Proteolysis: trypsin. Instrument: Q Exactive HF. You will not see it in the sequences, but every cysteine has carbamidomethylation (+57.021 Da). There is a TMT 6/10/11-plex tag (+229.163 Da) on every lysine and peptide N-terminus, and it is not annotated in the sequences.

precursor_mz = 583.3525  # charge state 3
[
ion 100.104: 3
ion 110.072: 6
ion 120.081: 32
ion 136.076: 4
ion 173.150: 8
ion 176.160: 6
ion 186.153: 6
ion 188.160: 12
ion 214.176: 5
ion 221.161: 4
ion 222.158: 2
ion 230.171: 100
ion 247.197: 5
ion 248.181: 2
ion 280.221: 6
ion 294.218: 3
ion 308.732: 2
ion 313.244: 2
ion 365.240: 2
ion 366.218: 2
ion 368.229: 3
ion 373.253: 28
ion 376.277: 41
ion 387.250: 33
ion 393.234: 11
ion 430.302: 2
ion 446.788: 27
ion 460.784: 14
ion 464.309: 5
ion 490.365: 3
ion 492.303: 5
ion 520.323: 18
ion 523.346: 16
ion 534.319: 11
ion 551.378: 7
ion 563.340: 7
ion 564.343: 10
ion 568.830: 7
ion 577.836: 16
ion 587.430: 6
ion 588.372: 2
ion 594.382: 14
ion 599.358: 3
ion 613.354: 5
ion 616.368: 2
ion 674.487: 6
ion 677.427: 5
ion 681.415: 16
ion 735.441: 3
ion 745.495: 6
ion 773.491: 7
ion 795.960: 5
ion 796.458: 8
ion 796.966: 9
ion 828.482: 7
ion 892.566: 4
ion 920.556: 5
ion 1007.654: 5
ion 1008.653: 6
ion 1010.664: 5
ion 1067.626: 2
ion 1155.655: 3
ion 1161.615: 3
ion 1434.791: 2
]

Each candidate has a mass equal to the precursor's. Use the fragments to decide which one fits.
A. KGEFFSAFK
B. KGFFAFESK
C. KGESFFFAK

Answer: A (KGEFFSAFK). b and y ions with a match: 16 for A, 4 for B and 8 for C.

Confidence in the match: 99%
Assigned peaks: 120.081 Imm-F | 230.171 intact tag | 294.218 b(1)²⁺ | 376.277 y(1) | 387.250 b(3)²⁺ | 460.784 b(4)²⁺ | 523.346 y(2) | 534.319 b(5)²⁺ | 568.830 b(6)-H2O²⁺ | 577.836 b(6)²⁺ | 587.430 b(1) | 594.382 y(3) | 613.354 b(7)²⁺ | 681.415 y(4) | 745.495 a(3) | 773.491 b(3) | 828.482 y(5) | 892.566 a(4) | 920.556 b(4) | 1067.626 b(5) | 1161.615 y(8)